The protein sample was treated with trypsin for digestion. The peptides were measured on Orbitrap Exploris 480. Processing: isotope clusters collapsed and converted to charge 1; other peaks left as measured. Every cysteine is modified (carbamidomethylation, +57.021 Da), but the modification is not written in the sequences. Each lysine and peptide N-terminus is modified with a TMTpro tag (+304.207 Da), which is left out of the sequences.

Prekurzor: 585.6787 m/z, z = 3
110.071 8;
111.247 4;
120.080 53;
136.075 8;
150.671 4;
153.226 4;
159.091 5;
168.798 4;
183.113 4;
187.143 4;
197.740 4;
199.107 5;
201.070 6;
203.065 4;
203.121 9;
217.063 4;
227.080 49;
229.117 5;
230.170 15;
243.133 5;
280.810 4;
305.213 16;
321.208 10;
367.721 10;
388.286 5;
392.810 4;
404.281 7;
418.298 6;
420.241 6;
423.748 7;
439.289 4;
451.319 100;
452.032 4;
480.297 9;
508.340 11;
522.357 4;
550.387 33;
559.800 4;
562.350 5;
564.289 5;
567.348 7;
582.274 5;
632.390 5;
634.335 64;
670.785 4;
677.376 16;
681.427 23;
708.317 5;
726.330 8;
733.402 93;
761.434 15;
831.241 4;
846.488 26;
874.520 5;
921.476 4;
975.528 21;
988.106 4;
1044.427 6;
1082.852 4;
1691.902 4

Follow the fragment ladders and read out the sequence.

Neutral mass 1754.014 Da (precursor m/z 585.6787, 3+).

With water plus a proton (19.018) as the starting point, the y ladder from the C-terminus reads:
y1 451.319: +432.301 = K(+304.21)
y2 550.387: +99.068 = V
y3 681.427: +131.040 = M
Difference between MH+ and the last y ion: 1073.59 = residues not identified by this step

Starting from a proton (1.007), the b series reads from the N-terminus:
b1 420.241: +419.234 = D with the terminal +304.21
b3 634.335: +214.094 = a gap consistent with D + V
b4 733.402: +99.067 = V
b5 846.488: +113.086 = L/I
b6 975.528: +129.040 = E

Across the two ladders, b 975.528 to the complement of y 681.427: 99.07 = V

Partial sequence: D<214.094>VLEVMVK. Read L as L or I.

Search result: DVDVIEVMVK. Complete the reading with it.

214.094 = VD (calculated 214.095)
Whole peptide: calculated 1754.015 Da, measured 1754.014.

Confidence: 99%
Assignments: y1 at 451.319, y2 at 550.387, y3 at 681.427, b1 at 420.241, b3 at 634.335, b4 at 733.402, b5 at 846.488, b6 at 975.528, int EV at 229.117, int IE at 243.133, tag ion at 305.213